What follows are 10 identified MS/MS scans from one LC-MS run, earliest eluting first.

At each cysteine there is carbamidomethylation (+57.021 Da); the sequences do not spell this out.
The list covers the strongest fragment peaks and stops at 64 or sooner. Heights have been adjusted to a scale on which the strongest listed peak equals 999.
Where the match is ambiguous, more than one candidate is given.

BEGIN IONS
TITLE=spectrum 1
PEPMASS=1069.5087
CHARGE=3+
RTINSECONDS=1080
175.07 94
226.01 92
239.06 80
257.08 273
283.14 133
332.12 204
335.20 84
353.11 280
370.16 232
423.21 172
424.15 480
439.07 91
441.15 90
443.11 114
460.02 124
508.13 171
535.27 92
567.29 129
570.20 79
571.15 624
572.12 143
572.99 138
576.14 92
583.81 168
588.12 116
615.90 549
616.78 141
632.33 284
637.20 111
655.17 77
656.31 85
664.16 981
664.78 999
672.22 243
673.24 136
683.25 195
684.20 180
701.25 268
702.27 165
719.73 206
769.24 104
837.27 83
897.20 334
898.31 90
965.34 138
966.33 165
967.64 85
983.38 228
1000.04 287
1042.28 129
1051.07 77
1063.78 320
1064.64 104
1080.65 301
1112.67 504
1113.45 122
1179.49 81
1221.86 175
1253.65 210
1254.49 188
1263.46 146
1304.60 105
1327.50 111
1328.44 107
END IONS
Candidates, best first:
* QQLAM(+15.99)LPGQPGAPSGSGSAQPPPGQQM(+15.99)HYTR | probable, 90%
Precursor mass error: +0.3 ppm
Share of listed intensity explained: 54%
From protein: LD41464p (Dmel\CG17002, Q7JQT8)
Protein positions: 388-418
Stretches of unproven order: P7-Q9, G11-A12, P13-S16, G17-Q20, P23-M27, Y29-T30
Peak labels:
y1: 175.07
b2-H2O: 239.06
b2: 257.08
b3-NH3: 353.11
b3: 370.16
b4-H2O: 423.21
b4-NH3: 424.15
y3: 439.07
b4: 441.15
y9(2+): 567.29
b5-H2O: 570.20
b5-NH3: 571.15
b5-NH3 isotope: 572.12
y4: 576.14
b5: 588.12
y10(2+): 615.90
y11-H2O(2+): 655.17
y11(2+): 664.78
b6-H2O: 683.25
b6: 701.25
b16(2+): 769.24
b9-NH3: 966.33
b9: 983.38
y19(2+): 1000.04
b10: 1080.65
y22(2+): 1112.67
y25(2+): 1253.65
y11: 1327.50
y11 isotope: 1328.44

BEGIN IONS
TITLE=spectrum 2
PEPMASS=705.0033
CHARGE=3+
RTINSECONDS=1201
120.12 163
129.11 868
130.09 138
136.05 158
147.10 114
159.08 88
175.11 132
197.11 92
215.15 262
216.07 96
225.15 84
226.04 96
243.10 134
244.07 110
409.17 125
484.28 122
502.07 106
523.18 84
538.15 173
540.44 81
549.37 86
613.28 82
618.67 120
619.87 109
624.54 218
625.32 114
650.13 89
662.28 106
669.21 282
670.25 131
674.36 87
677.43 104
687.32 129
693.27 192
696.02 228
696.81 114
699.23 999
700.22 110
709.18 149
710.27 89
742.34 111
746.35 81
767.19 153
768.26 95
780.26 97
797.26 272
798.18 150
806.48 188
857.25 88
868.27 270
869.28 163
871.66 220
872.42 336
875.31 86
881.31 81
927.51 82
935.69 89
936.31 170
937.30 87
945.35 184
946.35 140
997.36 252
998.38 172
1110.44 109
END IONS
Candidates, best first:
* ELKMEEDKLEAQMEYAR | confident, 99%
Precursor mass error: +0.6 ppm
Share of listed intensity explained: 45%
Stretches of unproven order: E1-L2, K3-M4, Y15-A16
Peak labels:
imm. Y: 136.05
y1: 175.11
a2: 215.15
b2: 243.10
y3: 409.17
b8(2+) or b4: 502.07
y4: 538.15
y5: 669.21
y5 isotope: 670.25
y11(2+): 677.43
prec-H2O(3+): 699.23
b6-H2O or y12(2+): 742.34
y6-NH3: 780.26
y6: 797.26
y6 isotope: 798.18
y13(2+): 806.48
b7-H2O: 857.25
y7: 868.27
y7 isotope: 869.28
b7: 875.31
y15(2+): 936.31
y8: 997.36
y8 isotope: 998.38
y9: 1110.44

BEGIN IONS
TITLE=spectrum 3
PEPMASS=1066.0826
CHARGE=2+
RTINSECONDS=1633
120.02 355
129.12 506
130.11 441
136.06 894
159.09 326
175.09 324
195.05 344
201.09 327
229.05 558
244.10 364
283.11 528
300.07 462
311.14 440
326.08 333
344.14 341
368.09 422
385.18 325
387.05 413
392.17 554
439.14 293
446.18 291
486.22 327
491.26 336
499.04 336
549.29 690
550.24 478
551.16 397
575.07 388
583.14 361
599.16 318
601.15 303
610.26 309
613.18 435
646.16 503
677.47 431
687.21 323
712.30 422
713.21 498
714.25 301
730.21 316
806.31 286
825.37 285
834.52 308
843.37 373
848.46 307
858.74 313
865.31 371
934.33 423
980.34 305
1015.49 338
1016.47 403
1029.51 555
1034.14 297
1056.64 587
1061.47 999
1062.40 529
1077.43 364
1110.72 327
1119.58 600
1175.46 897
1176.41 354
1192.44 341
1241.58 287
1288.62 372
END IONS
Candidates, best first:
* LETICLLINPVSTKPNYR | confident, 99%
Precursor mass error: -0.0 ppm
Share of listed intensity explained: 32%
From protein: Probable U2 small nuclear ribonucleoprotein A' (U2A, Q9V4Q8)
Protein positions: 115-132
Stretches of unproven order: L1-T3, I4-L6, P10-V11, S12-T13, P15-Y17
Peak labels:
imm. Y: 136.06
y1: 175.09
b3-H2O: 326.08
b3: 344.14
b4-H2O: 439.14
y4: 549.29
b5-H2O: 599.16
y5: 677.47
b6-H2O: 712.30
b6: 730.21
b7-H2O: 825.37
b7: 843.37
y7: 865.31
y9: 1061.47
y9 isotope: 1062.40
y10: 1175.46
y10 isotope: 1176.41
y11: 1288.62

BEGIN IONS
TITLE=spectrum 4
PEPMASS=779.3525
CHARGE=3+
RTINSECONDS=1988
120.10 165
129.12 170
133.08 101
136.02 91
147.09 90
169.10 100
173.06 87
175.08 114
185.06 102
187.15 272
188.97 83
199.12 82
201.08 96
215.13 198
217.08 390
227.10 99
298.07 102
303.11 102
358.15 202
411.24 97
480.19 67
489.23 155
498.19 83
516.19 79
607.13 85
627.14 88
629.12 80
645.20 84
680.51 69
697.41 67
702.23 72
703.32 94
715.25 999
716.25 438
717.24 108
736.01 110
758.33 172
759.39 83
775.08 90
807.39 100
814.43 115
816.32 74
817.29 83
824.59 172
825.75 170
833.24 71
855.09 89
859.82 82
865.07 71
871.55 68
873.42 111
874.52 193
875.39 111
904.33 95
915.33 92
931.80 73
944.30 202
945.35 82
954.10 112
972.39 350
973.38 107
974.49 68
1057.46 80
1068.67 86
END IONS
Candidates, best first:
* SEMPAEIMCMALGTVPEGEQR | confident, 99%
Precursor mass error: +1.7 ppm
Share of listed intensity explained: 45%
From protein: Splicing factor 3B subunit 3 (Sf3b3, Q9W0M7)
Protein positions: 581-601
Stretches of unproven order: S1-E2, M3-A5, M8-L12, G13-T14, G18-E19
Peak labels:
y1: 175.08
b2-H2O: 199.12
b2: 217.08
y2: 303.11
y6(2+): 358.15
y4: 489.23
b5-H2O: 498.19
b5: 516.19
b6: 645.20
y6-H2O: 697.41
b13-H2O(2+): 702.23
y6: 715.25
y6 isotope: 716.25
b7: 758.33
b7 isotope: 759.39
y7: 814.43
b16(2+): 859.82
y8 or b17-H2O(2+): 915.33
y9: 972.39
y9 isotope: 973.38

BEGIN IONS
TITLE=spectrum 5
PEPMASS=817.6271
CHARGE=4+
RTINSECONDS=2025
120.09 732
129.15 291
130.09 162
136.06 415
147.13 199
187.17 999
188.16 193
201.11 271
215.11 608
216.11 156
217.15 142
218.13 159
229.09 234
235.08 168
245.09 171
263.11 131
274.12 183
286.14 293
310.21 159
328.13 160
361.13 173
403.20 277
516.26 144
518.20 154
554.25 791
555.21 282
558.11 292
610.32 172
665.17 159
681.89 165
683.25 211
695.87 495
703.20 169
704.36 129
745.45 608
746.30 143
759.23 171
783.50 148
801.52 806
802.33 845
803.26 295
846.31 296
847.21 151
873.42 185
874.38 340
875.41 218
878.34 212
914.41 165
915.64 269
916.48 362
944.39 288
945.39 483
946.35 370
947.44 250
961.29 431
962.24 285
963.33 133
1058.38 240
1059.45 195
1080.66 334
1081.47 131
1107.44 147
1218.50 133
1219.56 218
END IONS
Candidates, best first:
* ASDLEGKEFEFHVIPMVDDFDYEPFYK | confident, 99%
Precursor mass error: -0.0 ppm
Share of listed intensity explained: 35%
From protein: ATP-dependent DNA helicase 2 subunit 1 (Irbp, Q23976)
Protein positions: 191-217
Stretches of unproven order: A1-D3, L4-E5, G6-E8, F9-H12, I14-D19
Peak labels:
imm. F: 120.09
imm. Y: 136.06
y1: 147.13
y3(2+): 229.09
b3: 274.12
y2: 310.21
b5: 516.26
y4: 554.25
y5-H2O: 665.17
y5: 683.25
b12(2+): 695.87
b13(2+): 745.45
y6: 846.31
y6 isotope: 847.21
y7-NH3: 944.39
y7: 961.29
y7 isotope: 962.24
b19(2+): 1080.66
y19(2+): 1219.56

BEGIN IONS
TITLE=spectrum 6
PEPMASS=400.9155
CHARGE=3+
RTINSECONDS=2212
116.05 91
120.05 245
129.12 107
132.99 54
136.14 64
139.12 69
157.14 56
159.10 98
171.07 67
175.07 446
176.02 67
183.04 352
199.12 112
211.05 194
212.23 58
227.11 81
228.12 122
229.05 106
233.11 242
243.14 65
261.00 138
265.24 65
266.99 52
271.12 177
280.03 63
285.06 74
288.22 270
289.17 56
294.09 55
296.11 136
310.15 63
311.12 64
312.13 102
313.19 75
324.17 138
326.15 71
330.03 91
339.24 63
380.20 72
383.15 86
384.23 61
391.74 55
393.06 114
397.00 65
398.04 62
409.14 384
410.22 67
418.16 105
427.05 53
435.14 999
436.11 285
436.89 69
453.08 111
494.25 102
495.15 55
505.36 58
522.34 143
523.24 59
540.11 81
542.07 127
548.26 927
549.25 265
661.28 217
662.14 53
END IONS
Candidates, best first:
* ESLPLLIFLR | confident, 99%
Precursor mass error: -2.6 ppm
Share of listed intensity explained: 48%
From protein: Small ribosomal subunit protein eS4 (RpS4, P41042)
Protein positions: 40-49
Stretches of unproven order: E1-L3
Peak labels:
imm. F: 120.05
y1: 175.07
y2-NH3 or b5(2+): 271.12
y2: 288.22
b3-H2O: 312.13
b3: 330.03
b4-H2O: 409.14
b4-H2O isotope: 410.22
y3-NH3: 418.16
b4: 427.05
y3: 435.14
y4: 548.26
y4 isotope: 549.25
y5: 661.28
y5 isotope: 662.14

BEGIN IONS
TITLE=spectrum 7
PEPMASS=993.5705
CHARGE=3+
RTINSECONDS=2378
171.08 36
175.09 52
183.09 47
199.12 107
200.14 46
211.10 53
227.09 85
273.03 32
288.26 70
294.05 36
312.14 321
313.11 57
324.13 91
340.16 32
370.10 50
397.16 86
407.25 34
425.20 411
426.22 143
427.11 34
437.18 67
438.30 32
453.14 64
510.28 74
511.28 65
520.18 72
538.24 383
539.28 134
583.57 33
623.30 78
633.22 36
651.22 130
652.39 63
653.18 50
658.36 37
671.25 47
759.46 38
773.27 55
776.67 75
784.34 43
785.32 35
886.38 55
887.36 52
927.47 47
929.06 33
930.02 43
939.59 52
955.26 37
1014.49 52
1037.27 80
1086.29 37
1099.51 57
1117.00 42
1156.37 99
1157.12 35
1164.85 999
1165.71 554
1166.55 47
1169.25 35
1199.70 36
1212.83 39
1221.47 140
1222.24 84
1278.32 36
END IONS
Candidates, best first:
* TPIIIIPSANTSLITMLNAKDILQELR | confident, 99%
Precursor mass error: +0.4 ppm
Share of listed intensity explained: 55%
From protein: Hyrax (hyx, Q9VHI1)
Protein positions: 378-404
Stretches of unproven order: T1-P2, P7-A9, N10-L17, N18-A19, D21-I22, L23-E25
Peak labels:
a2: 171.08
y1: 175.09
b2: 199.12
y2: 288.26
b3-H2O: 294.05
b3: 312.14
a4: 397.16
b4-H2O: 407.25
b4: 425.20
b4 isotope: 426.22
b5: 538.24
b5 isotope: 539.28
b6: 651.22
y5: 658.36
y7: 886.38
y8: 1014.49
y18(2+): 1037.27
y21(2+): 1164.85
y10: 1199.70
y22(2+): 1221.47

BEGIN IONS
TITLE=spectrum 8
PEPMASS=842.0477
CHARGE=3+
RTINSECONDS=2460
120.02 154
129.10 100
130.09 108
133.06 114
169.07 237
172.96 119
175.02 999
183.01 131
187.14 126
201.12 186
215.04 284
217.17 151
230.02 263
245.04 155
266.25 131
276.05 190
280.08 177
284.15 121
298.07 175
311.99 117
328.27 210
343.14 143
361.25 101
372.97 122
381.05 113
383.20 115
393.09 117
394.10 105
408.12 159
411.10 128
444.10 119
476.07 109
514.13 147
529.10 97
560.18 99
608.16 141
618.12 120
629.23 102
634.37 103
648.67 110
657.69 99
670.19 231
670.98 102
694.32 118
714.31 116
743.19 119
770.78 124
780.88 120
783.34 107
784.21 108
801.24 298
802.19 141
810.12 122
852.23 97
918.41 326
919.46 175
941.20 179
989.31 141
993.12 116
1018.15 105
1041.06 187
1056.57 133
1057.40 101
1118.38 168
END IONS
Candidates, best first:
* CDPAPFYLFDEIDQALDAMHR | confident, 98%
Precursor mass error: +0.5 ppm
Share of listed intensity explained: 29%
Stretches of unproven order: C1-D2, P5-L8, F9-I12, Q14-L16, A18-M19
Peak labels:
imm. F: 120.02
y1: 175.02
b2: 276.05
y2: 311.99
b3: 372.97
b4: 444.10
y4: 514.13
y5: 629.23
b6-H2O: 670.19
y13(2+): 780.88
y8: 941.20
y17(2+): 1041.06
y9: 1056.57
y9 isotope: 1057.40

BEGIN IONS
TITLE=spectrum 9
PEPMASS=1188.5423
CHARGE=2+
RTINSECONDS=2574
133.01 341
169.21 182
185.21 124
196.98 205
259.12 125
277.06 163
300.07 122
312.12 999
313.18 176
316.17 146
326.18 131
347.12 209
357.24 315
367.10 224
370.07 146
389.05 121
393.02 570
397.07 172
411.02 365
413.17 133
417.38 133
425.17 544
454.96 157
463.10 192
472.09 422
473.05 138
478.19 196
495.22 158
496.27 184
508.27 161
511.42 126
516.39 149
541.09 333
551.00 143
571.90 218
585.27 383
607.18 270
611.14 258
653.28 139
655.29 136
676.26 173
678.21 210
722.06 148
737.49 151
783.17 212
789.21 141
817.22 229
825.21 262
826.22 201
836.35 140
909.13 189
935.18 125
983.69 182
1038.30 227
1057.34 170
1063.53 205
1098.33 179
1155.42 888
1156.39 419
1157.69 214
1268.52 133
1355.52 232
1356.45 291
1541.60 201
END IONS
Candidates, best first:
* YSCPVDIWSIGCIFAEMATR | confident, 99%
Precursor mass error: -2.0 ppm
Share of listed intensity explained: 32%
From protein: Cyclin-dependent kinase 1 (Cdk1, P23572)
Protein positions: 181-200
Stretches of unproven order: Y1-S2, P4-D6, C12-I13, A15-E16, A18-R20
Peak labels:
y2-NH3: 259.12
y3: 347.12
b3-H2O: 393.02
b3: 411.02
y4: 478.19
b5 or y5: 607.18
y6: 678.21
b6: 722.06
b7-H2O: 817.22
y7: 825.21
y18(2+): 1063.53
y9: 1098.33
y10: 1155.42
y10 isotope: 1156.39
y11: 1268.52
y12: 1355.52
y13: 1541.60

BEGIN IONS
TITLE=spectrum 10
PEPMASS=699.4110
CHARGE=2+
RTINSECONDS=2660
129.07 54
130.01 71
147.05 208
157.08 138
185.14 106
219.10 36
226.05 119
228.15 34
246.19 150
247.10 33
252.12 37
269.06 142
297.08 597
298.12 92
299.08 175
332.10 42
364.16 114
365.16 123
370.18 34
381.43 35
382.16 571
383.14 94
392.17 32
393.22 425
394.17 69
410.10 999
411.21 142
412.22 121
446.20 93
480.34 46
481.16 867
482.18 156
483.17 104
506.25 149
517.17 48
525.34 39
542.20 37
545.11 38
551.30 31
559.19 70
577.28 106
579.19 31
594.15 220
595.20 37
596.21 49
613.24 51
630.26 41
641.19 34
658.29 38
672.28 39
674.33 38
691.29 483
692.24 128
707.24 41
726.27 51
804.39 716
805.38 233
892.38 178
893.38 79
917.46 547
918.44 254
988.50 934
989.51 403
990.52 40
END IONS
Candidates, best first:
* (-17.03)-QNAIALLNALFVK | confident, 99%
Precursor mass error: -0.3 ppm
Share of listed intensity explained: 83%
From protein: RE62284p (Ced-12, Q8MS15)
Protein positions: 238-250
Stretches of unproven order: Q1-N2
Peak labels:
y1-H2O: 129.07
y1-NH3: 130.01
y1: 147.05
b2: 226.05
y2-H2O: 228.15
y2: 246.19
a3: 269.06
b3: 297.08
a4: 382.16
b4-H2O: 392.17
y3: 393.22
y3 isotope: 394.17
b4: 410.10
b4 isotope: 411.21
b5: 481.16
b5 isotope: 482.18
y4: 506.25
y10(2+): 551.30
y5-H2O: 559.19
y5: 577.28
b6: 594.15
b6 isotope: 595.20
y6-NH3: 674.33
y6: 691.29
y6 isotope: 692.24
b7: 707.24
y7: 804.39
y7 isotope: 805.38
b9: 892.38
b9 isotope: 893.38
y8: 917.46
y8 isotope: 918.44
y9: 988.50
y9 isotope: 989.51

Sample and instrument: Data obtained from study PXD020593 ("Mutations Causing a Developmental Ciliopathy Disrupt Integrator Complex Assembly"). Species in the dataset: Drosophila melanogaster and Homo sapiens. Experimental condition: strain: S2. Protease for the digest: trypsin. Note that the instrument was Orbitrap Fusion. The fragment scans are low resolution (about ±0.5 m/z).